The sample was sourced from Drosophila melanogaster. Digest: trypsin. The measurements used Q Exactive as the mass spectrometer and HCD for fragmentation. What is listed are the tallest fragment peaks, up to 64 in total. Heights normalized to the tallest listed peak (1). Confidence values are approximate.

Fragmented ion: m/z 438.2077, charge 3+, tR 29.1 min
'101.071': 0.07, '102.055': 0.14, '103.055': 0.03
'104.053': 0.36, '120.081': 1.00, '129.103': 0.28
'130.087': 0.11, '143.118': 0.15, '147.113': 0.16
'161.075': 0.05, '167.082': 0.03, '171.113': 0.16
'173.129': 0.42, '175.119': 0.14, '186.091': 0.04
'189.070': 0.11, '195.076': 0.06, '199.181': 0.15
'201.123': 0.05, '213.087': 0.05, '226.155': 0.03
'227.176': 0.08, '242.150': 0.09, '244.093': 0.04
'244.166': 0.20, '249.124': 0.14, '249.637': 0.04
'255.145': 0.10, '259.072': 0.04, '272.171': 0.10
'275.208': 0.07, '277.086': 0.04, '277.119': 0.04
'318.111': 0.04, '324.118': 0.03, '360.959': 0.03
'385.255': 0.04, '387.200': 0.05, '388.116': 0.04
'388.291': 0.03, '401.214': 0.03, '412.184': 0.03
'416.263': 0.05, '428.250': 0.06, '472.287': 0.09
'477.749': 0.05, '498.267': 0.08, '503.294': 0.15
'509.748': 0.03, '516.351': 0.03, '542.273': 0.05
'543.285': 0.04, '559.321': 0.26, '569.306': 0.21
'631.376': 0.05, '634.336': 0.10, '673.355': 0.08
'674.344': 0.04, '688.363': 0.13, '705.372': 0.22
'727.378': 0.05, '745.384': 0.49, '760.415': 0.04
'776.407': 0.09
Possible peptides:
* FEEM(ox)EDQLKK (firm, 99%)
Modified residues: oxidation on M4; Elemental formula: C56H89N13O21S; Calculated mass: 1311.6017 Da; Matched intensity: 35%; Bonds covered: 7 of 9; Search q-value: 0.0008; Protein match: LD29322p (Dmel\CG8507, Q9VH64); Position in protein: 348-357; Species: Drosophila melanogaster
Ion assignments: Imm-Q at 101.071 | Imm-E at 102.055 | Imm-M at 104.053 | Imm-F at 120.081 | y1-H2O at 129.103 | y1-NH3 at 130.087 | y1 at 147.113 | a2 at 249.124 | y2 at 275.208 | b2 at 277.119 | y3 at 388.291 | y8-H2O 2+ at 509.748 | y4 at 516.351 | y5 at 631.376 | y6 at 760.415